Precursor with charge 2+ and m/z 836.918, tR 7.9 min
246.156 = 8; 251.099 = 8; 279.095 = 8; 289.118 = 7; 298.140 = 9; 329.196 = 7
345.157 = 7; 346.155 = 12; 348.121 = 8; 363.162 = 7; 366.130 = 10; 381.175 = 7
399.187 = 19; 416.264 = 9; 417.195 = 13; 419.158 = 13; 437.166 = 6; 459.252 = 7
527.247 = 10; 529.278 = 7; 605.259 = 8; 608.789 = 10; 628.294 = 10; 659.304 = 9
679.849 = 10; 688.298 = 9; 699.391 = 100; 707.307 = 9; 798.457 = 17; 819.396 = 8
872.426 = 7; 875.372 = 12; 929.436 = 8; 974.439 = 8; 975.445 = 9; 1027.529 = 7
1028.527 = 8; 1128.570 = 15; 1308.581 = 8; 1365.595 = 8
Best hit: ESVTQTDNVPWGLAR
Confidence in the match: almost certain
Lower-ranked matches: none found
Modified residues: none | Theoretical neutral mass: 1671.8216 Da | Share of listed intensity explained: 55% | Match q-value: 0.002 | Protein match: Uncharacterized protein (CHGG_08395, Q2GUF9) | Protein positions: 99-113 | Cleavage: one end was not made by the enzyme
Peak identities: y6 at 699.39, b4-H2O at 399.19, y7 at 798.46, y10 at 1128.57, b4 at 417.20, b8 at 875.37, b6-H2O at 628.29, b5-H2O at 527.25, b9 M+1 at 975.45, y4 at 416.26, b3-H2O at 298.14, y9 M+1 at 1028.53, b9 at 974.44, y2 at 246.16, y9 at 1027.53

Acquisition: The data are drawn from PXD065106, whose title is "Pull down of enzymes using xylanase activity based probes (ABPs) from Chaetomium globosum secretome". Organism(s): Chaetomium globosum. Secretome reacted with probe 3-Bio or DMSO, acetone precipitated, captured on streptavidin magnetic beads, washed, trypsin digested on beads, EvoTip, timsTOF HT LC-MS/MS. Experimental condition: material: secretome; medium: Mandels medium with 10 g/L arabinoxylan; extract: streptavidin bead pull-down, tryptic digest. Enzyme: trypsin. Mass spectrometer used: timsTOF HT.